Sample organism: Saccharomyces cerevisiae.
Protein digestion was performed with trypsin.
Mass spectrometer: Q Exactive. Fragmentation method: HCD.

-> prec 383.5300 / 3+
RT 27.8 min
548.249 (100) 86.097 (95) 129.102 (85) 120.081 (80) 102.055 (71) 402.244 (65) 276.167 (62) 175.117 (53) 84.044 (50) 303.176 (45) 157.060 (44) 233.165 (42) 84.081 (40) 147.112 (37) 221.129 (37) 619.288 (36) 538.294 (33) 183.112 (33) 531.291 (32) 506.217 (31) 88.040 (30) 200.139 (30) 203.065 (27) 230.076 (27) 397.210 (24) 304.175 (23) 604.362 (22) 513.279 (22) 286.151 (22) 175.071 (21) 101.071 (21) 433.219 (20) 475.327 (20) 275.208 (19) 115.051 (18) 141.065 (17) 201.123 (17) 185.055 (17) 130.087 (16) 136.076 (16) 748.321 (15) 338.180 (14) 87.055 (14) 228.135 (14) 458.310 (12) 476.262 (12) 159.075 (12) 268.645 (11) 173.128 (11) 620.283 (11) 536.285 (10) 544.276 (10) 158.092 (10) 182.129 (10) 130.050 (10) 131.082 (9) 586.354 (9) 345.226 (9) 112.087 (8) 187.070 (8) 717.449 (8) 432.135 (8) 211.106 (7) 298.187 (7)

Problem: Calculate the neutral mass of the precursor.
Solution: 1147.568 Da, which is the difference m/z − 1.00728 multiplied by 3.

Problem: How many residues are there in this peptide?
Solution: 10 residues in total.

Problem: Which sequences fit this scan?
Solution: SDDNIESIKK - 0.99

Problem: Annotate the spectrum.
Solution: {"84.044": "E-H2O immonium", "84.081": "K-NH3 immonium", "86.097": "L/I immonium", "87.055": "N immonium", "88.040": "D immonium", "102.055": "E immonium", "129.102": "y1-H2O", "130.087": "y1-NH3", "147.112": "y1", "175.071": "a2", "185.055": "b2-H2O", "203.065": "b2", "275.208": "y2", "432.135": "b4", "475.327": "y4", "586.354": "y5-H2O", "604.362": "y5", "717.449": "y6"}

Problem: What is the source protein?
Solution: Uridylate kinase (URA6, P15700), residues 149 to 158.